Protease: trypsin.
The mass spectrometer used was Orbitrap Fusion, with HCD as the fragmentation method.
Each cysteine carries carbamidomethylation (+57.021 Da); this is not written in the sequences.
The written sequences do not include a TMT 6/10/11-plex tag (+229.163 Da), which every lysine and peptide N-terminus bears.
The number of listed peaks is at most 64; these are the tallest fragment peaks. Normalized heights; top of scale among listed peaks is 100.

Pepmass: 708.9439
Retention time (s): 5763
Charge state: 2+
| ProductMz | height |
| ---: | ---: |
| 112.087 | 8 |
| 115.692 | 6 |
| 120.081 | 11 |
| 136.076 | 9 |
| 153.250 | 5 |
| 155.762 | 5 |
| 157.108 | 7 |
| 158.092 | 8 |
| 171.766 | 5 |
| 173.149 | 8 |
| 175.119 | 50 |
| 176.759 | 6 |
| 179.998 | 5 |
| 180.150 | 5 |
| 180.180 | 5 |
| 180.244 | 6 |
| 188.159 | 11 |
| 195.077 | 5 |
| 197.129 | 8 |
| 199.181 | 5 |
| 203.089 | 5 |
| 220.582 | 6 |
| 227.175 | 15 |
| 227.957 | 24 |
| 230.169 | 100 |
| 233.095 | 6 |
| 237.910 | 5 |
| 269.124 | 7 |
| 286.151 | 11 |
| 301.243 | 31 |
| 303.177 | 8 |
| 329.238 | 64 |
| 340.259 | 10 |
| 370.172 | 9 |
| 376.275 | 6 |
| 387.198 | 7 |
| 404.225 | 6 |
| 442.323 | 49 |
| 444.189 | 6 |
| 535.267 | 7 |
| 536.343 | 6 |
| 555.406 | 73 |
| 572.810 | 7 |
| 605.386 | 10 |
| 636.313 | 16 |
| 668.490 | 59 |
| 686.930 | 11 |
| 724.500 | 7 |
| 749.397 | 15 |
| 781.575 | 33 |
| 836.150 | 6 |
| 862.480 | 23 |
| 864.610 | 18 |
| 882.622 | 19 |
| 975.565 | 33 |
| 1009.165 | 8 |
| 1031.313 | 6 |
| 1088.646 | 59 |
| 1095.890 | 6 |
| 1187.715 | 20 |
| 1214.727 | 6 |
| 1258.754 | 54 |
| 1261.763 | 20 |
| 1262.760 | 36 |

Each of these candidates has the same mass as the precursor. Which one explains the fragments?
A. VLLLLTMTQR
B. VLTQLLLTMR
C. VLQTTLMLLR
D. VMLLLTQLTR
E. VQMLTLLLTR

A; VLLLLTMTQR. b and y ions with a match: 15 for A, 5 for B, 5 for C, 3 for D and 3 for E.

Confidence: 0.99
Fragment assignments:
112.087,imm(R-NH3)
157.108,y_1-H2O
158.092,y_1-NH3
175.119,y_1
199.181,int(LL-CO)
227.175,int(LL)
230.169,intact tag
233.095,int(TM)
286.151,y_2-NH3
301.243,a_1
303.177,y_2
329.238,b_1
340.259,int(LLL)
387.198,y_3-NH3
404.225,y_3
442.323,b_2
535.267,y_4
555.406,b_3
636.313,y_5
668.490,b_4
749.397,y_6
781.575,b_5
862.480,y_7
864.610,b_6-H2O
882.622,b_6
975.565,y_8
1088.646,y_9